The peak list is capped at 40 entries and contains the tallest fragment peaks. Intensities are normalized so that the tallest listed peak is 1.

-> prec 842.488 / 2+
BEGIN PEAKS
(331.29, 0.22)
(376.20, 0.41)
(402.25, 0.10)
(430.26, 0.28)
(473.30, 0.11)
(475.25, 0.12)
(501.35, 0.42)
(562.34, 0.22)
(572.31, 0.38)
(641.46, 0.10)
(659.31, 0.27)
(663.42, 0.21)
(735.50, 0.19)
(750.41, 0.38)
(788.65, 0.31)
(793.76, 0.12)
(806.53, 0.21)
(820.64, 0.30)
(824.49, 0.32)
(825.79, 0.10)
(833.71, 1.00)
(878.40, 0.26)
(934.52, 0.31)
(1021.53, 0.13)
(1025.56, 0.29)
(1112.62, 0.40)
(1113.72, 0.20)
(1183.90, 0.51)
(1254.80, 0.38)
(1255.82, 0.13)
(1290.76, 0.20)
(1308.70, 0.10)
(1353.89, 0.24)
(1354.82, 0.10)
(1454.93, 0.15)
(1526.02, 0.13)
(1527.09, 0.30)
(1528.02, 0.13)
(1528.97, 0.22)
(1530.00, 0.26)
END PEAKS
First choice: (tmt)-TVAASFQSTSVK(tmt)
ID confidence: high
Modified residues: a TMT 6/10/11-plex tag on the N-terminus and a TMT 6/10/11-plex tag on K12; Molecular formula: C69[13C]8H128N16[15N]2O23; Theoretical neutral mass: 1682.9609 Da; Intensity explained: 70%; Cleavages seen: 11 of 11; From protein: LIM domain and actin-binding protein 1 (LIMA1, Q9UHB6); Location: 592-603; Neutral mass: 1682.961 Da; Peptide ends: one end was not made by the enzyme
Peak labels: b1 at 331.29, y1 at 376.20, a2 at 402.25, b2 at 430.26, a3 at 473.30, y2 at 475.25, b3 at 501.35, y3 at 562.34, b4 at 572.31, b5-H2O at 641.46, b5 at 659.31, y4 at 663.42, y5 at 750.41, b6 at 806.53, precursor-H2O(2+) at 833.71, y6 at 878.40, b7 at 934.52, b8 at 1021.53, y7 at 1025.56, y8 at 1112.62, y8+i at 1113.72, y10 at 1254.80, y10+i at 1255.82, b11-H2O at 1290.76, b11 at 1308.70, y11 at 1353.89, y11+i at 1354.82

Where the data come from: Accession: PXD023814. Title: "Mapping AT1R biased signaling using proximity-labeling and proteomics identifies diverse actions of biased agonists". Sample source (organism): Homo sapiens. Sample details: material: cells (streptavidin-enriched proximity-labeled proteins); genotype: doxycycline-inducible AT1R-APEX overexpression; extract: biotin-streptavidin enrichment; method: TMT multiplexed labeling, Orbitrap. Digestion: trypsin. Fragmentation mode: CID. Fragment masses are of low resolution, good to about 0.5 m/z.